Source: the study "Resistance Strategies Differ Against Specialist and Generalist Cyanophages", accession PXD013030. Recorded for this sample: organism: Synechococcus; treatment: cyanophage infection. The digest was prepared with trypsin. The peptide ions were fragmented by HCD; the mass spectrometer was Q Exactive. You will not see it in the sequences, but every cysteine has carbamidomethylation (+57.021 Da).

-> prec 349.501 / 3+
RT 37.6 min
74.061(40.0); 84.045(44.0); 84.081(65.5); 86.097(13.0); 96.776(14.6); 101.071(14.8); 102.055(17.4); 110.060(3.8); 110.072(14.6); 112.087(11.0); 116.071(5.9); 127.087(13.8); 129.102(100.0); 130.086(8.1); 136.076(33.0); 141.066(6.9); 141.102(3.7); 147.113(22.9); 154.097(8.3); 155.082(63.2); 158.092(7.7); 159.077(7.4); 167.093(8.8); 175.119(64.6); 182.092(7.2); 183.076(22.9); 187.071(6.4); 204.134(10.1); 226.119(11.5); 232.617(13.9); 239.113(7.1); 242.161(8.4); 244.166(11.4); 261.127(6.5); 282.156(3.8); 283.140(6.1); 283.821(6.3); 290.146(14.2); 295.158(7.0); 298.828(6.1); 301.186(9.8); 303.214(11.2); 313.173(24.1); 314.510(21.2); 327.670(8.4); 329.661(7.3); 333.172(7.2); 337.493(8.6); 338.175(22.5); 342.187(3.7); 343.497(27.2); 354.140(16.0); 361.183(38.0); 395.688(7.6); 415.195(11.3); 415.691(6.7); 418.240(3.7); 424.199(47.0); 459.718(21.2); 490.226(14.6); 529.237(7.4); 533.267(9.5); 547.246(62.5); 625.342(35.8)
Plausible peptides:
* QAGDKGEADR [almost certain, 99%]
Share of listed intensity explained: 48%
Bonds covered: 9 of 9
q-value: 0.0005
Cleavage: one end was not made by the enzyme
Marked peaks:
74.061(40.0) (unassigned); 84.045(44.0) (Imm-E-18); 84.081(65.5) (Imm-K-17); 86.097(13.0) (unassigned); 96.776(14.6) (unassigned); 101.071(14.8) (a1); 102.055(17.4) (Imm-E); 110.060(3.8) (unassigned); 110.072(14.6) (unassigned); 112.087(11.0) (Imm-R-17); 116.071(5.9) (unassigned); 127.087(13.8) (unassigned); 129.102(100.0) (unassigned); 130.086(8.1) (unassigned); 136.076(33.0) (unassigned); 141.066(6.9) (unassigned); 141.102(3.7) (unassigned); 147.113(22.9) (unassigned); 154.097(8.3) (unassigned); 155.082(63.2) (unassigned); 158.092(7.7) (y1-17); 159.077(7.4) (unassigned); 167.093(8.8) (unassigned); 175.119(64.6) (y1); 182.092(7.2) (b2-18); 183.076(22.9) (b2-17); 187.071(6.4) (unassigned); 204.134(10.1) (unassigned); 226.119(11.5) (unassigned); 232.617(13.9) (unassigned); 239.113(7.1) (b3-18); 242.161(8.4) (unassigned); 244.166(11.4) (unassigned); 261.127(6.5) (unassigned); 282.156(3.8) (unassigned); 283.140(6.1) (unassigned); 283.821(6.3) (unassigned); 290.146(14.2) (y2); 295.158(7.0) (unassigned); 298.828(6.1) (unassigned); 301.186(9.8) (unassigned); 303.214(11.2) (unassigned); 313.173(24.1) (unassigned); 314.510(21.2) (unassigned); 327.670(8.4) (unassigned); 329.661(7.3) (y6-17^2); 333.172(7.2) (unassigned); 337.493(8.6) (unassigned); 338.175(22.5) (y6^2); 342.187(3.7) (unassigned); 343.497(27.2) (precursor-18^3); 354.140(16.0) (b4-18); 361.183(38.0) (y3); 395.688(7.6) (y7^2); 415.195(11.3) (y8-18^2); 415.691(6.7) (unassigned); 418.240(3.7) (unassigned); 424.199(47.0) (y8^2); 459.718(21.2) (y9^2); 490.226(14.6) (y4); 529.237(7.4) (y5-18); 533.267(9.5) (unassigned); 547.246(62.5) (y5); 625.342(35.8) (unassigned)